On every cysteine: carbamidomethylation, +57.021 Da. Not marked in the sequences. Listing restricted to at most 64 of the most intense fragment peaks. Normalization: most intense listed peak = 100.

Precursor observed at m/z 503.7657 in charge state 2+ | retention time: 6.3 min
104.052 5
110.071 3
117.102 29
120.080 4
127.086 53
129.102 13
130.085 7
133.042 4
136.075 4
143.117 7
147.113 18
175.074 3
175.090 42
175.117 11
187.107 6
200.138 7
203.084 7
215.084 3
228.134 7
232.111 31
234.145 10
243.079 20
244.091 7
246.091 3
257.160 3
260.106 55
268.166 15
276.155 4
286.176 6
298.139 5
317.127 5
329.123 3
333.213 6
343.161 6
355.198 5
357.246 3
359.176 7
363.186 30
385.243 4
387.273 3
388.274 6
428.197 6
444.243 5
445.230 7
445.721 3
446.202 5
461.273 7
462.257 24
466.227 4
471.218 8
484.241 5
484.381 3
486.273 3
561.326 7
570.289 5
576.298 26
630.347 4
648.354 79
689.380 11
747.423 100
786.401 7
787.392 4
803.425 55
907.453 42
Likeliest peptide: VCVSVVSEK
Posterior probability: 0.99
Not ruled out: n/a
Intensity explained: 54%
Neutral mass: 1005.517 Da
Stretches of unproven order: none
Annotated peaks: {"y1-18": 129.102, "y1-17": 130.085, "C(cam) immonium": 133.042, "y1": 147.113, "VS internal": 187.107, "a2": 232.111, "b2": 260.106, "VSV-18 internal": 268.166, "y2": 276.155, "VSV internal": 286.176, "b3": 359.176, "y3": 363.186, "VSVV internal": 385.243, "b4-18": 428.197, "y4-18": 444.243, "y4-17": 445.230, "y8-17^2": 445.721, "b4": 446.202, "y4": 462.257, "y5": 561.326, "y6-18": 630.347, "y6": 648.354, "y7": 747.423, "y8": 907.453}

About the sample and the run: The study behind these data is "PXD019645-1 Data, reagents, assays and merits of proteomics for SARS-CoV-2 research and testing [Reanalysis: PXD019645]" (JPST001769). The sample was digested using trypsin. MS/MS acquired on Orbitrap Fusion Lumos.